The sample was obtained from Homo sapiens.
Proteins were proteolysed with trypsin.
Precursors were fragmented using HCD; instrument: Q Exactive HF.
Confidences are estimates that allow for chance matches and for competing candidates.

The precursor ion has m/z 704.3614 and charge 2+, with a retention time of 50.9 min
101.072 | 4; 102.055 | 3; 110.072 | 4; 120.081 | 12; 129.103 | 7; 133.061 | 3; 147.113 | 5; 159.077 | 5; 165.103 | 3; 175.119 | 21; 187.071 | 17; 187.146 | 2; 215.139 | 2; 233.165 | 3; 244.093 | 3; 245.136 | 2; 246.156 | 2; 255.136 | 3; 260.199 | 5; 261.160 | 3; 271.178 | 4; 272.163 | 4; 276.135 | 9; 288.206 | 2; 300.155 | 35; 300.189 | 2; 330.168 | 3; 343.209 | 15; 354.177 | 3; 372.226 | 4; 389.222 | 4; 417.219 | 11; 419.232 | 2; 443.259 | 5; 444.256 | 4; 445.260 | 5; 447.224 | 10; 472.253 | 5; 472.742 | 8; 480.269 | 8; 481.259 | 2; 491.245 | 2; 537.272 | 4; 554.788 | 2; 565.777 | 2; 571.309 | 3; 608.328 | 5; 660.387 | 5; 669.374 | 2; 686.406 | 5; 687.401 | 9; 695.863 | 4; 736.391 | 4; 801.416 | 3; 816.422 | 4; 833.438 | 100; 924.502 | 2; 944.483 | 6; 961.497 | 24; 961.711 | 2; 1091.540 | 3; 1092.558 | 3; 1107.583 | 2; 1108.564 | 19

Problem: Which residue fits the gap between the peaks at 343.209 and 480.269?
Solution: That is a gap of 137.060, so it matches histidine (H) (residue mass 137.059).

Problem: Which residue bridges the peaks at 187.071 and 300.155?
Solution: Gap of 113.084 observed, consistent with residue mass 113.084 for leucine or isoleucine (L/I).

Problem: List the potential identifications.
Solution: DALFQPQQHPAR
Reliability: confident, 99%

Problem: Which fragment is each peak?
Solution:
| m/z | ion |
|---|---|
| 101.07 | imm(Q) |
| 110.07 | imm(H) |
| 120.08 | imm(F) |
| 159.08 | a2 |
| 175.12 | y1 |
| 187.07 | b2 |
| 233.17 | internal-LF-CO |
| 246.16 | y2 |
| 261.16 | internal-LF |
| 272.16 | a3 |
| 276.14 | internal-FQ |
| 300.16 | b3 |
| 343.21 | y3 |
| 354.18 | internal-QPQ |
| 389.22 | internal-LFQ |
| 417.22 | y7²⁺ |
| 419.23 | a4 |
| 447.22 | b4 |
| 472.74 | y8-NH3²⁺ |
| 480.27 | y4 |
| 554.79 | y9²⁺ |
| 608.33 | y5 |
| 736.39 | y6 |
| 833.44 | y7 |
| 961.50 | y8 |
| 1091.54 | y9-NH3 |
| 1108.56 | y9 |

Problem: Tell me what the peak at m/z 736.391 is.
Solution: The signal at m/z 736.391 corresponds to y6, namely the last 6 residues (QQHPAR), charge 1+.

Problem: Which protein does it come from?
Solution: Phenylalanine--tRNA ligase alpha subunit (FARSA, Q9Y285), residues 260 to 271.

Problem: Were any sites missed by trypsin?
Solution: No missed cleavages.

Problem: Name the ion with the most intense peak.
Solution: The ion at m/z 833.438 is y7, corresponding to the last 7 residues (PQQHPAR), charge 1+.